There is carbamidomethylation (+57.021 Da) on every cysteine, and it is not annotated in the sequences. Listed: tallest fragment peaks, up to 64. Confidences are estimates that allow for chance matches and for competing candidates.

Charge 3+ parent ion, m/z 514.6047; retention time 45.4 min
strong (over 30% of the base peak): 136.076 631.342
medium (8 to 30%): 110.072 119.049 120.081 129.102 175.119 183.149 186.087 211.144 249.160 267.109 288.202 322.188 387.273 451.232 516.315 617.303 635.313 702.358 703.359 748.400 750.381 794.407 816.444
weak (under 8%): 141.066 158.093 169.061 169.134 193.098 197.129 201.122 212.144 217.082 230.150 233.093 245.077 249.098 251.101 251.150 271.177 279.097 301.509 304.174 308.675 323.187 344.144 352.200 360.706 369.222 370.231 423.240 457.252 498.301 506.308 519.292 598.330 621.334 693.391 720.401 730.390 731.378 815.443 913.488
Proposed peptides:
  ALHEPSLYDEVLR, probability 99%
Monoisotopic mass: 1540.7886 Da
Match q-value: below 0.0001
Precursor neutral mass: 1540.792 Da
Stretches of unproven order: A1-H3, P5-S6
Assigned peaks:
110.072  imm H
136.076  imm Y
158.093  y1-NH3
175.119  y1
201.122  internal SL
217.082  internal DE-CO
245.077  internal DE
249.098  internal HE-H2O
251.101  internal YD-CO
251.150  internal LH
267.109  internal HE
271.177  y2-NH3
279.097  internal YD
288.202  y2
304.174  b3-H2O
322.188  b3
344.144  internal DEV
387.273  y3
451.232  b4
498.301  y4-H2O
516.315  y4
617.303  b6-H2O
631.342  y5
635.313  b6
720.401  a7
730.390  b7-H2O
748.400  b7
794.407  y6

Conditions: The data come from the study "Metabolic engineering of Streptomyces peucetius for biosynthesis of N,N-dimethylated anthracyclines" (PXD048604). The sample was sourced from Streptomyces peucetius subsp. caesius. Digestion: trypsin. The spectra come from Q Exactive HF, and fragmentation was by HCD.